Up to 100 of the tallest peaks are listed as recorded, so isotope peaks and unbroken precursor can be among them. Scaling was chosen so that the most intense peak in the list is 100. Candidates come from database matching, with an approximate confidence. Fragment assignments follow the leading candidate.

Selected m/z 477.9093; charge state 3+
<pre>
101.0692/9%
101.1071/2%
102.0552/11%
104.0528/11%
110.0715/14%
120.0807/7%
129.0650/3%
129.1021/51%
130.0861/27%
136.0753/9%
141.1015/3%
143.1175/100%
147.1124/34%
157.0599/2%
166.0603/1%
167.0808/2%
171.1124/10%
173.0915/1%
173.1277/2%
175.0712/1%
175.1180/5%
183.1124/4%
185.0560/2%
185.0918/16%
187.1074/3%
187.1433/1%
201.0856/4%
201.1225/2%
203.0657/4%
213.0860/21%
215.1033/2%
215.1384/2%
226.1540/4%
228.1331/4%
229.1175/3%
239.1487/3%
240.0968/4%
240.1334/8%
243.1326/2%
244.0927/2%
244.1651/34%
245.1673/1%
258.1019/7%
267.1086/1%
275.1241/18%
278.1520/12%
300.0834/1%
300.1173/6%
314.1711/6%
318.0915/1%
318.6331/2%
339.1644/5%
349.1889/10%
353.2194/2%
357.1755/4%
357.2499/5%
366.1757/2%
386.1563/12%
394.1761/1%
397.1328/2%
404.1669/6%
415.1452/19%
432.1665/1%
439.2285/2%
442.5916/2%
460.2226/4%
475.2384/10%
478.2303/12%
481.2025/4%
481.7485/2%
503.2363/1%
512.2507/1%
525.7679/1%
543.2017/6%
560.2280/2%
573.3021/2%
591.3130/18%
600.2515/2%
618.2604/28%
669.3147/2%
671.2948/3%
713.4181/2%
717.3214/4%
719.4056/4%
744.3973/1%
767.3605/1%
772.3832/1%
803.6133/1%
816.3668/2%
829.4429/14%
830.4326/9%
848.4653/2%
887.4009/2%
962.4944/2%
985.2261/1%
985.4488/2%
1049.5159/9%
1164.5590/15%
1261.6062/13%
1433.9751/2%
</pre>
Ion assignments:
| m/z | ion |
|---|---|
| 101.0692 | imm. Q |
| 101.1071 | imm. K |
| 102.0552 | imm. E |
| 104.0528 | imm. M |
| 129.1021 | y1-18 |
| 130.0861 | y1-17 |
| 143.1175 | a2 |
| 147.1124 | y1 |
| 171.1124 | b2 |
| 278.1520 | y2 |
| 300.0834 | int(DSD-18) |
| 300.1173 | int(PDS) |
| 314.1711 | int(LEA) |
| 318.0915 | int(DSD) |
| 349.1889 | y3 |
| 415.1452 | int(PDSD) |
| 460.2226 | y4-18 |
| 481.7485 | y8(2+) |
| 543.2017 | int(PDSDQ) |
| 573.3021 | y5-18 |
| 591.3130 | y5 |
| 671.2948 | int(PDSDQK) |
| 719.4056 | y6 |
| 830.4326 | y7-17 |
| 962.4944 | y8 |
| 1049.5159 | y9 |
| 1164.5590 | y10 |
| 1261.6062 | y11 |
Sequence: GLPDSDQKLEAMK (99%)
Modifications: none; Calculated mass: 1430.7075 Da; Share of listed intensity explained: 54%; Neutral mass: 1430.706 Da
Probable co-eluting peptide: HHEVDVEQVLPK (3+, m/z 477.25): y2 244.1651, b2 275.1241, y3 357.2499, b3 404.1669, b4 503.2363, b5 618.2604, y6 713.4181

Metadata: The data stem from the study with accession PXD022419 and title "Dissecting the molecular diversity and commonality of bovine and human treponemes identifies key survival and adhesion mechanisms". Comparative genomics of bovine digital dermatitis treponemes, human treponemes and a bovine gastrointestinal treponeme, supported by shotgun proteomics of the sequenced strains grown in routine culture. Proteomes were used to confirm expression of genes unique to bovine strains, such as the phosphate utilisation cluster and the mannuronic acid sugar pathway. Conditions of this sample: material: cell pellet. Proteins were cut into peptides with trypsin. Acquisition was done on Q Exactive.